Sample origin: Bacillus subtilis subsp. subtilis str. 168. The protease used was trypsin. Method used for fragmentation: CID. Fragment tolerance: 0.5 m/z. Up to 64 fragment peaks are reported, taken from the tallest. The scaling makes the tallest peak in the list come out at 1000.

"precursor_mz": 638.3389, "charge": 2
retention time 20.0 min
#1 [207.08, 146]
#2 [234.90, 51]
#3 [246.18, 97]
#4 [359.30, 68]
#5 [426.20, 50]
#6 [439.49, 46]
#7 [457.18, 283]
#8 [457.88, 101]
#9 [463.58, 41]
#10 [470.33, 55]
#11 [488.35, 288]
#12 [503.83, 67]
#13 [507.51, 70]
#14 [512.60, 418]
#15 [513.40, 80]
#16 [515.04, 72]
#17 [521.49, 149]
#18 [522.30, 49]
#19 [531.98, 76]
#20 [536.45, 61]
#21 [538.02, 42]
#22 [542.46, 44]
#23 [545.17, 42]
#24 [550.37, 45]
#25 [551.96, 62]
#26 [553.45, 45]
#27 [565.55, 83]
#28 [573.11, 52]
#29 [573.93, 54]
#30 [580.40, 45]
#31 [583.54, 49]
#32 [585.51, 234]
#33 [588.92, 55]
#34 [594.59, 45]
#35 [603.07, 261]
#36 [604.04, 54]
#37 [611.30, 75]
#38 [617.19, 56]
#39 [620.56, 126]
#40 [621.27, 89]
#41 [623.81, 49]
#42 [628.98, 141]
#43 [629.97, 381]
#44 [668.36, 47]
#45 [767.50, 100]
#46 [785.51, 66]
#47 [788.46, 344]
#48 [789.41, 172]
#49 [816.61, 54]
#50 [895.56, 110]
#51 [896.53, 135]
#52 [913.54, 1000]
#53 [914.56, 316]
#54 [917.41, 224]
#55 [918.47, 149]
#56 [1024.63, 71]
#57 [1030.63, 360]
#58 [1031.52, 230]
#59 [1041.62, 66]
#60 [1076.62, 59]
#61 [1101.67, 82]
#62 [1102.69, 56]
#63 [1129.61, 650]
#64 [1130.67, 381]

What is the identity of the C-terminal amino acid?
Lysine (K)

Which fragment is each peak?
207.08	a2
246.18	y2
359.30	y3
457.18	y8++
470.33	y4-H2O
488.35	y4
521.49	y9++
565.55	b10++
788.46	b7
789.41	b7 isotope
816.61	y7
895.56	y8-H2O
896.53	y8-NH3
913.54	y8
914.56	y8 isotope
917.41	b8
918.47	b8 isotope
1024.63	y9-NH3
1030.63	b9
1031.52	b9 isotope
1041.62	y9
1129.61	b10
1130.67	b10 isotope

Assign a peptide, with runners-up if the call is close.
SFQPGRDELVK 99%

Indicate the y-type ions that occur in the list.
y2, y3, y4, y7, y8 and y9.

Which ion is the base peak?
That's y8 at m/z 913.54, in other words the last 8 residues (PGRDELVK), charge 1+.